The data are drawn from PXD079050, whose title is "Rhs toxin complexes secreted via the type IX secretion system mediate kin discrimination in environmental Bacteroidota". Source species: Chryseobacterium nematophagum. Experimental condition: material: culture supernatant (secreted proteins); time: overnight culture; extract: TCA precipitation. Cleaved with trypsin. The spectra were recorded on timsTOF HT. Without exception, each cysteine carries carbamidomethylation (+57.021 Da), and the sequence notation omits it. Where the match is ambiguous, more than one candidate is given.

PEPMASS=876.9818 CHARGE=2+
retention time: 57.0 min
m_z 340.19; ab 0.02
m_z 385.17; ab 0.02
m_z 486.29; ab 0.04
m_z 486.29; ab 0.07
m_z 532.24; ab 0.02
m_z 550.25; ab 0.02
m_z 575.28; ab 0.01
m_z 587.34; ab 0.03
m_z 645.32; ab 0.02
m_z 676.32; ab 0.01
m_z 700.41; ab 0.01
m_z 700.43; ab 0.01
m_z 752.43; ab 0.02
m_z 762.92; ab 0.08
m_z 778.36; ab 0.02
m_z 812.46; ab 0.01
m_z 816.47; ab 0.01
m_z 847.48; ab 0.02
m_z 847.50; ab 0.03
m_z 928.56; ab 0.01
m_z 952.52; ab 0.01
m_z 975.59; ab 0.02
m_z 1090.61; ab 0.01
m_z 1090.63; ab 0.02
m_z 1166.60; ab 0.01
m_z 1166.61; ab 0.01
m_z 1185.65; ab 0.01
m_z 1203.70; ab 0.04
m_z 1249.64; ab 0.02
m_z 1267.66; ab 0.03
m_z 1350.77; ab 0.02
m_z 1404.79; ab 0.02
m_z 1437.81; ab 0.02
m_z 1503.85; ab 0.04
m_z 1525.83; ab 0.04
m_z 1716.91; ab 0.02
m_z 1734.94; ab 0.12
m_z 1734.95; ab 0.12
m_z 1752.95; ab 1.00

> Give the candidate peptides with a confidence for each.
EVSSFLDKFLTPIEK - 0.99

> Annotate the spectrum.
486.29  y4
587.34  y5 +T
700.43  y6 +L
847.50  y7 +F
975.59  y8 +K
1090.61  y9 +D
1203.70  y10 +L
1350.77  y11 +F
1437.81  y12 +S
762.92  y13^2 +S
812.46  y14^2 +V
550.25  b5
778.36  b7 +LD
1166.60  b10 +KFL
1267.66  b11 +T
385.17  b4-H2O
532.24  b5-H2O
645.32  b6-H2O
1249.64  b11-H2O
1752.95  precursor
340.19  internal-PIE

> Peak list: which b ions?
b5, b7, b10 and b11.